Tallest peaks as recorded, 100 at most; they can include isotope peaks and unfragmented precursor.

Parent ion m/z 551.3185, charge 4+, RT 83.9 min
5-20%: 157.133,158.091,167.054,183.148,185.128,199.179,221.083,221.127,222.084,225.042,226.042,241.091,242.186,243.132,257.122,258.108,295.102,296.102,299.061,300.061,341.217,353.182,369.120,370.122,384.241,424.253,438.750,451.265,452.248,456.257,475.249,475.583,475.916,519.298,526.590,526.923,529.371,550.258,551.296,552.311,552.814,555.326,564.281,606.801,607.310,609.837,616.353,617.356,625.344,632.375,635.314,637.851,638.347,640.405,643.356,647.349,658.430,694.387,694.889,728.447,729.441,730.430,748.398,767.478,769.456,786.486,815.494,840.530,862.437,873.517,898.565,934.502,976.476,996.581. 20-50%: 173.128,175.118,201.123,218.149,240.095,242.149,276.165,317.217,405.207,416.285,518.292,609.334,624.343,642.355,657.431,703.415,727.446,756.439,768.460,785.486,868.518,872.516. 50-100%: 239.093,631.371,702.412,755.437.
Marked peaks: y1-NH3 (158.091) | y1 (175.118) | int(GLA) (242.149) | b2 (242.186) | y2 (276.165) | y3 (405.207) | b8(2+) (438.750) | y4 (518.292) | y4+i (519.298) | b11(2+) (609.334) | b11(2+)+i (609.837) | y5 (631.371) | y5+i (632.375) | int(PSHLEA) (635.314) | b13(2+) (694.387) | b13(2+)+i (694.889) | y6 (702.412) | y6+i (703.415) | y7 (815.494) | y8 (872.516) | y8+i (873.517)
Possible peptides:
  LKPSHLEALNNLGLALLETR - 99%
Modified residues: none
Formula: C98H168N28O29
Theoretical neutral mass: 2201.2532 Da
Mass error: -3.8 ppm
Bonds covered: 11 of 19
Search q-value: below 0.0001
Taxon: Nitrospira moscoviensis
Precursor neutral mass: 2201.245 Da
Stretches of unproven order: L1-K2, P3-A8, L9-N11

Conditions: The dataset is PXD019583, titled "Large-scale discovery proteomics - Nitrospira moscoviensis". Origin (species): Nitrospira moscoviensis. Recorded for this sample: run type: fraction series; strain: M-1; genome: NZ_CP011801.1; material: cells; medium: NOB mineral salts medium with nitrite; setting: membrane bioreactor, steady state; extract: soluble protein fraction, high pH reversed-phase fractionated; fraction: high pH fraction 8. Cleavage enzyme: trypsin. These spectra were measured on Q Exactive.